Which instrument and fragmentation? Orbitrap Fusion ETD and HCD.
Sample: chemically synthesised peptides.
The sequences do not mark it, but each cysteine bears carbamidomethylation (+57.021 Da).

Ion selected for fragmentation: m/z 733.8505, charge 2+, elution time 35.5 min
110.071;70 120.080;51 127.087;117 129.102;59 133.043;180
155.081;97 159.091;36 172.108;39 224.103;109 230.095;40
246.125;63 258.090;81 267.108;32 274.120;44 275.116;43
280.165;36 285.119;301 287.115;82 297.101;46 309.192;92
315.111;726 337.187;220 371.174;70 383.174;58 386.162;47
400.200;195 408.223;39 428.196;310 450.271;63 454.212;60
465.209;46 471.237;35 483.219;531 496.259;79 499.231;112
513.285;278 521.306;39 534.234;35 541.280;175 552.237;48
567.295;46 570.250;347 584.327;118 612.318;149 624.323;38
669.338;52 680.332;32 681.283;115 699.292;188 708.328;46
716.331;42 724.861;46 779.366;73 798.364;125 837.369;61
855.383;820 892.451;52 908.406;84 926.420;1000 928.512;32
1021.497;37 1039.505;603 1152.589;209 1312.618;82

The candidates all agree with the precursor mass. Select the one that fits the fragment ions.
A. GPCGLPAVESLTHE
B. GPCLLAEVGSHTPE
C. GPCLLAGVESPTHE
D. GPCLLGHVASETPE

Candidate C. Compare the matched b and y ions: 6 for A, 12 for B, 17 for C and 8 for D.

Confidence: very strong
Ion assignments: 110.071: Imm-H, 127.087: a2, 133.043: Imm-C(cam), 155.081: b2, 230.095: internal-PC-CO, 246.125: internal-CL-CO, 258.090: internal-PC, 267.108: y2-H2O, 274.120: internal-CL, 285.119: y2, 287.115: a3, 297.101: b3-H2O, 315.111: b3, 371.174: internal-PCL, 386.162: y3, 400.200: a4, 428.196: b4, 465.209: y4-H2O, 483.219: y4, 513.285: a5, 541.280: b5, 552.237: y5-H2O, 570.250: y5, 584.327: a6, 612.318: b6, 669.338: b7, 681.283: y6-H2O, 699.292: y6, 798.364: y7, 837.369: y8-H2O, 855.383: y8, 908.406: y9-H2O, 926.420: y9, 1021.497: y10-H2O, 1039.505: y10, 1152.589: y11, 1312.618: y12